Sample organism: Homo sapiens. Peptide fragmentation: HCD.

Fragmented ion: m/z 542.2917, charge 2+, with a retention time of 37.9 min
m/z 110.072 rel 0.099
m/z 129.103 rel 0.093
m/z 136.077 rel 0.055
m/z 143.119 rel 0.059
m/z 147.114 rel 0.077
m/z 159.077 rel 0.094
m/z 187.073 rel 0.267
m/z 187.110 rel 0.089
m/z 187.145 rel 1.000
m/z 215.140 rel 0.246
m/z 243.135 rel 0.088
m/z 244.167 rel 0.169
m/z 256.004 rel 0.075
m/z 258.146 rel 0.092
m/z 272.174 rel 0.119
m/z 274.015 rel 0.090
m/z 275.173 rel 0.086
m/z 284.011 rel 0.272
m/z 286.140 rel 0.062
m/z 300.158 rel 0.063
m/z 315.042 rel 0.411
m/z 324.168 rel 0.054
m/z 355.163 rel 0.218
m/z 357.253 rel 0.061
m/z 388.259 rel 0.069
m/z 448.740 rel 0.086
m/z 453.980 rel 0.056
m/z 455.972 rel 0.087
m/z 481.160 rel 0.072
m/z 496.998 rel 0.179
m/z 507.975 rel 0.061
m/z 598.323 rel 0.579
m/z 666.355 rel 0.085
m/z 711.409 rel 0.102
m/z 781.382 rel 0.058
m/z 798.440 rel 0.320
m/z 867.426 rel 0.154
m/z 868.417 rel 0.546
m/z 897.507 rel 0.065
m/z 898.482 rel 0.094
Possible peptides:
- GEVSLPEQPK (high)
Modifications: none; Monoisotopic mass: 1082.5608 Da; Bonds covered: 6 of 9; Source protein: Tigger transposable element-derived protein 6 (TIGD6, Q17RP2); Position in protein: 454-463; Taxon: Homo sapiens; Neutral mass: 1082.569 Da; Residues whose order the peaks leave open: G1-E2, P6-Q8
Peak annotations:
m/z 110.072 rel 0.099 id ?
m/z 129.103 rel 0.093 id y1-H2O
m/z 136.077 rel 0.055 id ?
m/z 143.119 rel 0.059 id ?
m/z 147.114 rel 0.077 id y1
m/z 159.077 rel 0.094 id a2
m/z 187.073 rel 0.267 id b2
m/z 187.110 rel 0.089 id ?
m/z 187.145 rel 1.000 id ?
m/z 215.140 rel 0.246 id ?
m/z 243.135 rel 0.088 id ?
m/z 244.167 rel 0.169 id y2
m/z 256.004 rel 0.075 id ?
m/z 258.146 rel 0.092 id a3
m/z 272.174 rel 0.119 id ?
m/z 274.015 rel 0.090 id ?
m/z 275.173 rel 0.086 id ?
m/z 284.011 rel 0.272 id ?
m/z 286.140 rel 0.062 id b3
m/z 300.158 rel 0.063 id ?
m/z 315.042 rel 0.411 id ?
m/z 324.168 rel 0.054 id ?
m/z 355.163 rel 0.218 id b4-H2O
m/z 357.253 rel 0.061 id ?
m/z 388.259 rel 0.069 id ?
m/z 448.740 rel 0.086 id ?
m/z 453.980 rel 0.056 id ?
m/z 455.972 rel 0.087 id ?
m/z 481.160 rel 0.072 id ?
m/z 496.998 rel 0.179 id ?
m/z 507.975 rel 0.061 id ?
m/z 598.323 rel 0.579 id y5
m/z 666.355 rel 0.085 id ?
m/z 711.409 rel 0.102 id y6
m/z 781.382 rel 0.058 id ?
m/z 798.440 rel 0.320 id y7
m/z 867.426 rel 0.154 id ?
m/z 868.417 rel 0.546 id ?
m/z 897.507 rel 0.065 id y8
m/z 898.482 rel 0.094 id ?